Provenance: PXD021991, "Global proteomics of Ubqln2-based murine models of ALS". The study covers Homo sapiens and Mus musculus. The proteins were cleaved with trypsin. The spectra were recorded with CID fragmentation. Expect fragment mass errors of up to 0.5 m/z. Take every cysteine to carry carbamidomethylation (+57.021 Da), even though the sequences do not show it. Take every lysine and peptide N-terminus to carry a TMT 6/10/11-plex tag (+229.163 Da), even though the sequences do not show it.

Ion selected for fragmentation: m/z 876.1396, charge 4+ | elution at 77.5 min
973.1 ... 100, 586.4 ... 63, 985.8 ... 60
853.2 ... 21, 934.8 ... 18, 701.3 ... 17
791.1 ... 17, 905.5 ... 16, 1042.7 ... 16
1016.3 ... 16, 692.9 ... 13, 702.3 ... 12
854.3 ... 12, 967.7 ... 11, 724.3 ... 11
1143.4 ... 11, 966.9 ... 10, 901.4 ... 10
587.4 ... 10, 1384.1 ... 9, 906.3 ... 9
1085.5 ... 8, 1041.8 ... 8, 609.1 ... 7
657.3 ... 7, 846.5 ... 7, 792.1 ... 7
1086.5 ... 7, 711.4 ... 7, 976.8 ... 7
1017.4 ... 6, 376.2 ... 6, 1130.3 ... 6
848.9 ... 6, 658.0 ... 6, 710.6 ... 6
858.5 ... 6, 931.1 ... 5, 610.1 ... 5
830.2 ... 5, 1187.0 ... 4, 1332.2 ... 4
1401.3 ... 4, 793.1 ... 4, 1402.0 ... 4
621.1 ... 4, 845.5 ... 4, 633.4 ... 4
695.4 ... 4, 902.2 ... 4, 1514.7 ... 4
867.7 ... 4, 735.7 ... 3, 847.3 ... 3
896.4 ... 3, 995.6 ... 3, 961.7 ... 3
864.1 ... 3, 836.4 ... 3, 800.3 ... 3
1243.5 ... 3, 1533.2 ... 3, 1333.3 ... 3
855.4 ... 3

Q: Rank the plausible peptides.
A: CENGYYNSDSICTQCECHGHVDPIK
How sure: 0.99

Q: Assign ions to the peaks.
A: [(376.2, "y1"), (586.4, "y3"), (587.4, "y3 isotope"), (701.3, "y4"), (724.3, "y16+++"), (791.1, "y11++"), (800.3, "y5"), (853.2, "b5"), (854.3, "b5 isotope"), (901.4, "b20+++"), (905.5, "y13++"), (973.1, "b22+++"), (985.8, "y14++"), (1016.3, "b6"), (1017.4, "b6 isotope"), (1042.7, "b24+++"), (1085.5, "y16++"), (1130.3, "b7"), (1143.4, "y17++"), (1243.5, "y19++")]

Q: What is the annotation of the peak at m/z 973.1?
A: The signal at m/z 973.1 is annotated b22+++: the first 22 residues (CENGYYNSDSICTQCECHGHVD), charge 3+.